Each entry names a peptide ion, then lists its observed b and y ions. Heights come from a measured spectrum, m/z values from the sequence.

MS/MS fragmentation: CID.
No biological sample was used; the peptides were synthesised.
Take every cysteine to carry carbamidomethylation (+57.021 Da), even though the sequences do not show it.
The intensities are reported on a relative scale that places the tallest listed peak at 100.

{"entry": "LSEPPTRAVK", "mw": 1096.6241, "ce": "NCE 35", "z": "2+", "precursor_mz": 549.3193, "mz": [201.123,246.181,317.218,330.166,336.214,384.740,391.214,426.732,427.219,449.261,473.319,476.267,492.777,574.367,625.319,671.420,768.473,781.420,852.457,897.515,951.526,984.547], "height": [3,1,1,2,3,100,1,5,5,16,1,17,19,2,1,13,66,2,3,5,26,2], "ann": ["b2","y2","y3","b3","y6(2+)","y7(2+)","b7(2+)","b8(2+)","b4","y8(2+)","y4","b9(2+)","y9(2+)","y5","b6","y6","y7","b7","b8","y8","b9","y9"]}

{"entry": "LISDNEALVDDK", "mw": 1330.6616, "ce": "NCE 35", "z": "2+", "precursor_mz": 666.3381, "mz": [227.175,262.140,314.207,377.167,429.234,452.225,476.235,543.277,553.254,589.319,609.796,660.356,672.320,743.357,789.399,856.441,903.442,955.509,1018.469,1070.536,1105.501,1185.563,1218.585], "height": [11,7,1,21,2,5,14,1,8,8,7,6,1,4,4,4,5,15,6,7,100,3,1], "ann": ["b2","y2","b3","y3","b4","y8(2+)","y4","b5","y10(2+)","y5","y11(2+)","y6","b6","b7","y7","b8","y8","b9","y9","b10","y10","b11","y11"]}

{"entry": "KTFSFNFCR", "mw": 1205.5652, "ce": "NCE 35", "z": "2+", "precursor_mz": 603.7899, "mz": [175.119,230.150,306.163,335.150,363.184,372.168,377.218,464.250,482.218,489.219,516.734,539.742,596.261,611.319,725.362,743.329,830.361,872.430,977.430,1032.461,1078.477], "height": [3,6,1,6,2,2,3,4,16,4,3,13,27,3,3,26,48,3,82,6,100], "ann": ["y1","b2","b5(2+)","y2","b6(2+)","y5(2+)","b3","b4","y3","y7(2+)","b8(2+)","y8(2+)","y4","b5","b6","y5","y6","b7","y7","b8","y8"]}

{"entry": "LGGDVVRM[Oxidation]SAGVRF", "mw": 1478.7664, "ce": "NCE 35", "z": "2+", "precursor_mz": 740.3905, "mz": [228.134,322.187,343.161,392.195,421.256,442.230,470.245,478.277,519.779,530.266,541.298,549.314,569.313,579.800,626.827,636.346,657.851,697.399,783.382,844.435,931.467,939.483,1002.504,1059.525,1158.594], "height": [1,2,4,1,1,4,2,6,2,3,1,7,100,2,7,12,57,11,5,4,2,3,4,1,7], "ann": ["b3","y2","b4","y7(2+)","y3","b5","y8(2+)","y4","y9(2+)","b11(2+)","b6","y5","y10(2+)","b12(2+)","y11(2+)","y6","b13(2+)","b7","y7","b8","b9","y8","b10","b11","b12"]}